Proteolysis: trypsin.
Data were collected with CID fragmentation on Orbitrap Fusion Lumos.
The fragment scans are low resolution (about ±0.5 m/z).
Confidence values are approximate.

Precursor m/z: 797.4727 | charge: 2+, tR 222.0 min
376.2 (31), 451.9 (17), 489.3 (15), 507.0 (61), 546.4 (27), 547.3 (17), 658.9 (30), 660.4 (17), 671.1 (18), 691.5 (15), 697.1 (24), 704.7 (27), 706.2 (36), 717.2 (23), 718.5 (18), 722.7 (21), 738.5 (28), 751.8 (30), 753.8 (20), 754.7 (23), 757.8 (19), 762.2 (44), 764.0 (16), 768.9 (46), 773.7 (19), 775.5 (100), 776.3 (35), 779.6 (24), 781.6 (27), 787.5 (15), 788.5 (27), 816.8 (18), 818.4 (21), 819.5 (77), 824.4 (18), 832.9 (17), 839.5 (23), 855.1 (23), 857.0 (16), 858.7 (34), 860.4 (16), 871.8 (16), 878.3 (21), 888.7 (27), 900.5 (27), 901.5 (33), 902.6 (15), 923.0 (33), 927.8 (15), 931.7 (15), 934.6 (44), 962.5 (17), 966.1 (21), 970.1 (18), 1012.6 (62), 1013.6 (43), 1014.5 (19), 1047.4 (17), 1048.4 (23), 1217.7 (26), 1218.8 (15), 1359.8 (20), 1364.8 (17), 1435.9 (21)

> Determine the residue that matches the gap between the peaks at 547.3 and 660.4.
The two peaks differ by 113.1; this matches leucine or isoleucine (L/I), residue mass 113.1.

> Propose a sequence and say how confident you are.
[TMT6plex]-FGLLDIC[Carbamidomethyl]GLK[TMT6plex]
Est. probability: 0.99

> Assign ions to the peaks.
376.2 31 y1
451.9 17 unassigned
489.3 15 y2
507.0 61 unassigned
546.4 27 y3
547.3 17 b3
658.9 30 unassigned
660.4 17 b4
671.1 18 unassigned
691.5 15 unassigned
697.1 24 unassigned
704.7 27 unassigned
706.2 36 unassigned
717.2 23 unassigned
718.5 18 unassigned
722.7 21 unassigned
738.5 28 unassigned
751.8 30 unassigned
753.8 20 unassigned
754.7 23 unassigned
757.8 19 unassigned
762.2 44 unassigned
764.0 16 unassigned
768.9 46 unassigned
773.7 19 unassigned
775.5 100 b5
776.3 35 b5 M+1
779.6 24 unassigned
781.6 27 unassigned
787.5 15 unassigned
788.5 27 precursor-18^2+
816.8 18 unassigned
818.4 21 unassigned
819.5 77 y5
824.4 18 unassigned
832.9 17 unassigned
839.5 23 unassigned
855.1 23 unassigned
857.0 16 unassigned
858.7 34 unassigned
860.4 16 unassigned
871.8 16 unassigned
878.3 21 unassigned
888.7 27 unassigned
900.5 27 unassigned
901.5 33 unassigned
902.6 15 unassigned
923.0 33 unassigned
927.8 15 unassigned
931.7 15 unassigned
934.6 44 y6
962.5 17 unassigned
966.1 21 unassigned
970.1 18 unassigned
1012.6 62 unassigned
1013.6 43 unassigned
1014.5 19 unassigned
1047.4 17 unassigned
1048.4 23 unassigned
1217.7 26 y9
1218.8 15 y9 M+1
1359.8 20 unassigned
1364.8 17 unassigned
1435.9 21 unassigned

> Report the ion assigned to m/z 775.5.
The m/z 775.5 peak is b5, meaning the first 5 residues (FGLLD), charge 1+.

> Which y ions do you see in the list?
y1, y2, y3, y5, y6 and y9.

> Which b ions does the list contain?
b3, b4 and b5.

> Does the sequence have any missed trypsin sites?
No missed sites.